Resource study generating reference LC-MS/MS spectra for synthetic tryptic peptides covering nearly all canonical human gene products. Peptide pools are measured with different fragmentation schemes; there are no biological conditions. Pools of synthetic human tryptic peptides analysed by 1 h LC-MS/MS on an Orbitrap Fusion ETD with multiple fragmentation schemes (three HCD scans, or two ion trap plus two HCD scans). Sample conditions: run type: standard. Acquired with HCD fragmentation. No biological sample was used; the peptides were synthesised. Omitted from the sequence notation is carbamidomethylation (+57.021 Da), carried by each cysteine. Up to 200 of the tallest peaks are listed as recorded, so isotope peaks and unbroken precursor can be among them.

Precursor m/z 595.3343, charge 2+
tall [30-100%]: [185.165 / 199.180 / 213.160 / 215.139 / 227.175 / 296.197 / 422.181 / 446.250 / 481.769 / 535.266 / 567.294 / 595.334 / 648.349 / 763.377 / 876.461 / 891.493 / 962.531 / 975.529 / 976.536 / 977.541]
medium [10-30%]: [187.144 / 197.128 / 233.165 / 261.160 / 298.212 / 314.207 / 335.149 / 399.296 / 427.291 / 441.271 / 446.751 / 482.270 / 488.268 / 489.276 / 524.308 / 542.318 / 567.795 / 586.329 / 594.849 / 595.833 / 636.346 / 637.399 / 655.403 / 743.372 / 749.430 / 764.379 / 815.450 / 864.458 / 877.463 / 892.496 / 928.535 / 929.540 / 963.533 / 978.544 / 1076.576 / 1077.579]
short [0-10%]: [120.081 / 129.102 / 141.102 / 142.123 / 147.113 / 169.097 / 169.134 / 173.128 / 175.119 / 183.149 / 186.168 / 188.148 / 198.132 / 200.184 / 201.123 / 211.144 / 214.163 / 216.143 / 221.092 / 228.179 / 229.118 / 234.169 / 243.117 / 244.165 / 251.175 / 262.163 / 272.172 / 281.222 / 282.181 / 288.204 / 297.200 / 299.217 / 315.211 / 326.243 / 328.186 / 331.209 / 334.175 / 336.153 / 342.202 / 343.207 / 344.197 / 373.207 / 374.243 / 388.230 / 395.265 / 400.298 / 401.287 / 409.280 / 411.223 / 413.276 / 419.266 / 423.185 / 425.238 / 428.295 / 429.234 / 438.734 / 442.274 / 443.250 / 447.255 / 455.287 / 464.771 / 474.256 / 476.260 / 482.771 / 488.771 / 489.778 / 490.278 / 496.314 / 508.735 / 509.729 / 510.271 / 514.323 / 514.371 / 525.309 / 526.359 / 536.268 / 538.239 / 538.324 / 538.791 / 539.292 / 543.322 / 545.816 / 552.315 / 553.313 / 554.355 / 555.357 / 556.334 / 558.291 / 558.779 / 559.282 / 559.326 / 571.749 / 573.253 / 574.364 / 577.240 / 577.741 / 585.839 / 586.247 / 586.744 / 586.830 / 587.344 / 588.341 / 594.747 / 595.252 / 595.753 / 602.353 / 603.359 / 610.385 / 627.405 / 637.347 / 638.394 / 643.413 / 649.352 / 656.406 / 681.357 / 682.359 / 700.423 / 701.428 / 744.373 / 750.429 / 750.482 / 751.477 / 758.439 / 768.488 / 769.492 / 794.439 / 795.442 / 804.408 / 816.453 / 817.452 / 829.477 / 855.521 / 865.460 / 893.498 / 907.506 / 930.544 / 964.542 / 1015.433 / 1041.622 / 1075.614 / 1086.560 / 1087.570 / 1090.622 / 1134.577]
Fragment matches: 173.128: TV-CO internal, 175.119: y1, 185.165: VL-CO internal, 186.168: VL-CO internal+i, 187.144: a2, 188.148: a2+i, 197.128: b2-H2O, 198.132: b2-H2O+i, 199.180: LI-CO internal, 200.184: LI-CO internal+i, 201.123: TV internal, 213.160: VL internal, 214.163: VL internal+i, 215.139: b2, 216.143: b2+i, 227.175: LI internal, 228.179: LI internal+i, 229.118: LD internal, 296.197: b3-H2O, 297.200: b3-H2O+i, 314.207: b3, 315.211: b3+i, 328.186: VLD internal, 335.149: y2, 336.153: y2+i, 342.202: LDL internal, 343.207: LDL internal+i, 399.296: a4, 400.298: a4+i, 409.280: b4-H2O, 422.181: y3, 423.185: y3+i, 427.291: b4, 428.295: b4+i, 429.234: TVLD internal, 438.734: y7²⁺, 441.271: VLDL internal, 442.274: VLDL internal+i, 455.287: LDLI internal, 488.268: y8²⁺, 488.771: y8²⁺+i, 514.323: a5, 524.308: b5-H2O, 525.309: b5-H2O+i, 535.266: y4, 536.268: y4+i, 538.791: y9²⁺, 539.292: y9²⁺+i, 542.318: b5, 543.322: b5+i, 586.329: precursor-H2O²⁺, 586.830: precursor-H2O²⁺+i, 595.334: precursor²⁺, 595.833: precursor²⁺+i, 627.405: a6, 648.349: y5, 649.352: y5+i, 655.403: b6, 656.406: b6+i, 750.482: b7-H2O, 763.377: y6, 764.379: y6+i, 768.488: b7, 769.492: b7+i, 855.521: b8, 876.461: y7, 877.463: y7+i, 975.529: y8, 976.536: y8+i, 1076.576: y9, 1077.579: y9+i
Top hit: ITVLDLISCR (confidence 0.99)
Modified residues: only the fixed ones
Calculated mass: 1188.6536 Da
Mass error: +0.3 ppm
Explained intensity: 57%
Backbone bonds with an ion: 9 of 9